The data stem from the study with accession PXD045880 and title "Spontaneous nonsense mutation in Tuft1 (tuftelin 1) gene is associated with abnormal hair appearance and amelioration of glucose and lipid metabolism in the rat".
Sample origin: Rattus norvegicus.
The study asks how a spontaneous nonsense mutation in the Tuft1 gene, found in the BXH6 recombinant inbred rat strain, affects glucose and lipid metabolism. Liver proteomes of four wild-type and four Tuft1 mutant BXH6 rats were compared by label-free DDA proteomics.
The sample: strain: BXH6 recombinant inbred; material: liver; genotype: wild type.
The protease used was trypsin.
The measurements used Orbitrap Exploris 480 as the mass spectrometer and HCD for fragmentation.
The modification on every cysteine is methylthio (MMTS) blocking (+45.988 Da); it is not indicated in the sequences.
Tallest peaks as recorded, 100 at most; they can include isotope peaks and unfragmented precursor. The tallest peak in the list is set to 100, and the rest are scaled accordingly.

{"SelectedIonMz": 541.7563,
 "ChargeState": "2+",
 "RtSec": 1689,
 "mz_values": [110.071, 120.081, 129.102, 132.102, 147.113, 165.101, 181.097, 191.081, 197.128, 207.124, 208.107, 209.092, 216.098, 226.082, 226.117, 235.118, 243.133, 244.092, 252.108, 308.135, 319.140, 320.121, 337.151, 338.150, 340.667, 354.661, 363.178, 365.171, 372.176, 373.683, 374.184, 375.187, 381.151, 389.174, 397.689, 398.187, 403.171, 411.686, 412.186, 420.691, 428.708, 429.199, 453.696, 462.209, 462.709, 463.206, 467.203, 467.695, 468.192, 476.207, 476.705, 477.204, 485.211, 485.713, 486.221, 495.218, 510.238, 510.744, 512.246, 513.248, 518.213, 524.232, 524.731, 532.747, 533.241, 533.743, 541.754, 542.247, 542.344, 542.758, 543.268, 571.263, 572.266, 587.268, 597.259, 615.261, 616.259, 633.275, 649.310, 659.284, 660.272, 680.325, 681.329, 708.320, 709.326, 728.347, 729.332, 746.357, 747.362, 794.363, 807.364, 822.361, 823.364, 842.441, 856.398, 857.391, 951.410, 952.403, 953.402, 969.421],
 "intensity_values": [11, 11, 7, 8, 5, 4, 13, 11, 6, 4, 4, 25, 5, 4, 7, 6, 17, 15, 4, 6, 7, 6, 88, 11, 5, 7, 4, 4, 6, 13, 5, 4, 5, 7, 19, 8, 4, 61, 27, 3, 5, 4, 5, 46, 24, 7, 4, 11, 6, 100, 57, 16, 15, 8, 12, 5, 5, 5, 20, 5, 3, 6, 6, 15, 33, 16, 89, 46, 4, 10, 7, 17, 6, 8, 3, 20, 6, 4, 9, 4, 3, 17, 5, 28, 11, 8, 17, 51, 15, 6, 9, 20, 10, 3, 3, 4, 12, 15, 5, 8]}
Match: [-17.0265]-QPQPHHNEL
Confidence: high, 99%
Measured neutral mass: 1081.498 Da | Order not shown by the fragments: Q1-P2
What each peak is: 132.102 -> y(1), 512.246 -> y(4), 649.310 -> y(5), 746.357 -> y(6), 373.683 -> y(6)(2+), 209.092 -> b(2), 337.151 -> b(3), 571.263 -> b(5), 708.320 -> b(6), 354.661 -> b(6)(2+), 822.361 -> b(7), 411.686 -> b(7)(2+), 951.410 -> b(8), 476.207 -> b(8)(2+), 243.133 -> y(2)-18, 495.218 -> y(4)-17, 728.347 -> y(6)-18, 729.332 -> y(6)-17, 365.171 -> y(6)-17(2+), 856.398 -> y(7)-18, 857.391 -> y(7)-17, 428.708 -> y(7)-18(2+), 429.199 -> y(7)-17(2+), 191.081 -> b(2)-18, 319.140 -> b(3)-18, 320.121 -> b(3)-17, 403.171 -> b(7)-17(2+), 467.203 -> b(8)-18(2+), 467.695 -> b(8)-17(2+), 181.097 -> a(2), 543.268 -> a(5), 680.325 -> a(6), 532.747 -> p-18(2+), 533.241 -> p-17(2+), 541.754 -> p(2+), 207.124 -> int. PH-28, 216.098 -> int. NE-28, 226.082 -> int. NE-18, 226.117 -> int. PQ, 235.118 -> int. PH, 244.092 -> int. NE, 252.108 -> int. HN, 363.178 -> int. QPH, 372.176 -> int. PHH, 381.151 -> int. HNE, 486.221 -> int. PHHN, 518.213 -> int. HHNE, 615.261 -> int. PHHNE, 110.071 -> Imm-H, 338.150 -> b(3) M+1, 374.184 -> y(6)(2+) M+1, 412.186 -> b(7)(2+) M+1, 468.192 -> b(8)-17(2+) M+1, 476.705 -> b(8)(2+) M+1, 477.204 -> b(8)(2+) M+2, 513.248 -> y(4) M+1, 533.743 -> p-17(2+) M+1, 572.266 -> b(5) M+1, 616.259 -> int. PHHNE M+1, 681.329 -> a(6) M+1, 709.326 -> b(6) M+1, 747.362 -> y(6) M+1, 823.364 -> b(7) M+1